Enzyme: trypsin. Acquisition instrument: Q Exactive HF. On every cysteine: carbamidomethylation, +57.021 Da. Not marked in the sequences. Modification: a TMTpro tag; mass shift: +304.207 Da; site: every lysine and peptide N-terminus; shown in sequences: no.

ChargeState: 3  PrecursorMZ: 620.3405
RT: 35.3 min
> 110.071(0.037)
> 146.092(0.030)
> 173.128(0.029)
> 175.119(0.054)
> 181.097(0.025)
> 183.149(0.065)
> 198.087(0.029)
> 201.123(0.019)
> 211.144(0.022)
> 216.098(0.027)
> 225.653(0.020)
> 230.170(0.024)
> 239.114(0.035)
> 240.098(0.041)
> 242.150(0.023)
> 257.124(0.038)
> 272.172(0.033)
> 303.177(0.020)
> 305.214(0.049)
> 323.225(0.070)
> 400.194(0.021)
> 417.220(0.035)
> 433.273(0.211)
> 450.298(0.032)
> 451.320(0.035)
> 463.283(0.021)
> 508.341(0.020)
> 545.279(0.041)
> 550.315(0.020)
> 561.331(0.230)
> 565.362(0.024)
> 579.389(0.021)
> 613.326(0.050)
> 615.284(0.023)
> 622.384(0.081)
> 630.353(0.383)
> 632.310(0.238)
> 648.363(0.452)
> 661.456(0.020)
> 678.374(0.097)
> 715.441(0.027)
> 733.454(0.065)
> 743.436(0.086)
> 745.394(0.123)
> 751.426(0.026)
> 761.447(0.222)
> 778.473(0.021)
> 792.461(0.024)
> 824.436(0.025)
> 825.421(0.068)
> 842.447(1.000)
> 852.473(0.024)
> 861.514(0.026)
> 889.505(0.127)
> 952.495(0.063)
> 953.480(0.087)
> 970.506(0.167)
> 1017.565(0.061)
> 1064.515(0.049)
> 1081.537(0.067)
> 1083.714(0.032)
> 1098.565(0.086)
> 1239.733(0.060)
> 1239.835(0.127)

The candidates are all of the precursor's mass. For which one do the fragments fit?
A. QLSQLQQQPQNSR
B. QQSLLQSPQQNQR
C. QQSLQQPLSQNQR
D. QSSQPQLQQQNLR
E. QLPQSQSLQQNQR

Pick C, QQSLQQPLSQNQR. Matched ions (b and y): 4 for A, 9 for B, 15 for C, 2 for D and 5 for E.

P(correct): 99%
Assignments:
- 175.119: y1
- 303.177: y2
- 417.220: y3
- 545.279: y4
- 632.310: y5
- 745.394: y6
- 842.447: y7
- 970.506: y8
- 1098.565: y9
- 433.273: b1
- 561.331: b2
- 648.363: b3
- 761.447: b4
- 889.505: b5
- 1017.565: b6
- 400.194: y3-NH3
- 615.284: y5-NH3
- 824.436: y7-H2O
- 825.421: y7-NH3
- 952.495: y8-H2O
- 953.480: y8-NH3
- 1081.537: y9-NH3
- 630.353: b3-H2O
- 743.436: b4-H2O
- 733.454: a4
- 861.514: a5
- 173.128: internal SL-CO
- 183.149: internal PL-CO
- 198.087: internal QS-H2O
- 201.123: internal SL
- 211.144: internal PL
- 216.098: internal QS
- 242.150: internal LQ
- 257.124: internal QQ
- 305.214: intact tag